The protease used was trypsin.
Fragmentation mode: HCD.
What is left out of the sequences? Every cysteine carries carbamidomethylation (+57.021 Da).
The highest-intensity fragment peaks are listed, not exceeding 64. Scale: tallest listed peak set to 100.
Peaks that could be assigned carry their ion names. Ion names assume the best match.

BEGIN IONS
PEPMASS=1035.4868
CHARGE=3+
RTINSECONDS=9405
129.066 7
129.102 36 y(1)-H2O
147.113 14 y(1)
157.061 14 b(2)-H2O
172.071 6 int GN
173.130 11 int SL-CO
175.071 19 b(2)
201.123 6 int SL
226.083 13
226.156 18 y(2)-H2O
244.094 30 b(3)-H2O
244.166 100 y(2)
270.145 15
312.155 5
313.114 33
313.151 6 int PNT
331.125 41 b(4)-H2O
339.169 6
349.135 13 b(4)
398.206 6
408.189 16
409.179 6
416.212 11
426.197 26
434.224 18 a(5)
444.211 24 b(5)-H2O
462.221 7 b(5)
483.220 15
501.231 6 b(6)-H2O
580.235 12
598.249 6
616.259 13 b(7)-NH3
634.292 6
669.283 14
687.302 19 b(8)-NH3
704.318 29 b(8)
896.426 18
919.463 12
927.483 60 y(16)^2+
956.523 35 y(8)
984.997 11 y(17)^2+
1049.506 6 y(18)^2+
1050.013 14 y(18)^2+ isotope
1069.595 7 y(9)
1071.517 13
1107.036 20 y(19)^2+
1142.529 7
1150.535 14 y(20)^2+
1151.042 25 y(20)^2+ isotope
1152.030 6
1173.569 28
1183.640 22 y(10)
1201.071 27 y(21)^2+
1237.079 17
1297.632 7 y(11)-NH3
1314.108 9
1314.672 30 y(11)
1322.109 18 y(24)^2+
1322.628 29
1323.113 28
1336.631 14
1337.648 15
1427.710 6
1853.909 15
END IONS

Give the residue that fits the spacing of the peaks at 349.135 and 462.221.
The residue matching the gap of 113.086 is leucine or isoleucine (L/I), residue mass 113.084.

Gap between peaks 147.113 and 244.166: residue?
The step is 97.053; proline (P) has residue mass 97.053 and matches it.

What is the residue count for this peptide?
29 residues.

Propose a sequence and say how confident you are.
  SSSSLGNATSDEDPNTNIMNINENKNIPK 0.99

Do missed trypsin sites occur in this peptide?
The peptide has 1, after K25.